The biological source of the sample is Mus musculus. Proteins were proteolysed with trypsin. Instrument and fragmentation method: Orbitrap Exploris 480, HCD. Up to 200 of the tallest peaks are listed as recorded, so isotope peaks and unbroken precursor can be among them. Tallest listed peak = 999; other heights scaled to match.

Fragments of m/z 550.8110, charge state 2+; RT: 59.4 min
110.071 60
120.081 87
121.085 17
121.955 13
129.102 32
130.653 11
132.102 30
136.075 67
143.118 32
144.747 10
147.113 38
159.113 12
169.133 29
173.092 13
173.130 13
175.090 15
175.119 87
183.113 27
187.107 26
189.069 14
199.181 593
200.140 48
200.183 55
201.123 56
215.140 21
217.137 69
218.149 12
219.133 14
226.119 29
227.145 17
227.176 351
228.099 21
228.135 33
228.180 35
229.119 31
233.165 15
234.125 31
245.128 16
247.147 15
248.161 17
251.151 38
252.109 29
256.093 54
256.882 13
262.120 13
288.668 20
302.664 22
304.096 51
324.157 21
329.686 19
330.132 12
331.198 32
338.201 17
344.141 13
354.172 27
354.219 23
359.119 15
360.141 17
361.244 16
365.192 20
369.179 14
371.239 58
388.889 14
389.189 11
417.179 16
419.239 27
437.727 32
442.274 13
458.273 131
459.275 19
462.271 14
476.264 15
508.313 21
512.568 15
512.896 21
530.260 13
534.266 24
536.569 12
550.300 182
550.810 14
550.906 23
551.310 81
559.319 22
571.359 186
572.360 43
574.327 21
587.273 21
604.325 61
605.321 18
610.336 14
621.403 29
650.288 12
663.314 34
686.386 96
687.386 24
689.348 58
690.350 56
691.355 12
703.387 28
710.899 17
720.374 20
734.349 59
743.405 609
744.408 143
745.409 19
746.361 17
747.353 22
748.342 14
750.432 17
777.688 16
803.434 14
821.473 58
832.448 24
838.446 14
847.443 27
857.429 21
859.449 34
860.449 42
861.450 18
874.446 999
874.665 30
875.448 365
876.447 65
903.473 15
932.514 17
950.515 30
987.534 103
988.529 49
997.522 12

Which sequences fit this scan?
LLMGDLSPVR [confident, 99%]

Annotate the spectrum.
y1 +R 175.119, y3 +PV 371.239, y4 +S 458.273, y5 +L 571.359, y6 +D 686.386, y7 +G 743.405, y8 +M 874.446, y8^2 437.727, y9 +L 987.534, b2 +LL 227.176, b5 +MGD 530.260, y8-NH3 857.429, a2 199.181, p^2 550.810, int(LS-CO) 173.130, int(LS-H2O) 183.113, int(MG) 189.069, int(LS) 201.123, int(DL) 229.119, int(MGD) 304.096, int(LMGD) 417.179, a2 iso1 200.183, b2 iso1 228.180, y4 iso1 459.275, y5 iso1 572.360, y6 iso1 687.386, y7 iso1 744.408, y7 iso2 745.409, y8 iso1 875.448, y8 iso2 876.447
Probably mixed in: LHPQQVEAELFLTK/3 at m/z 551.64, with y1 147.113, y2 248.161, b2 251.151, y3 361.244, b4 476.264, y4 508.313, b5 604.325, b6 703.387, y7 821.473, b8 903.473, y8 950.515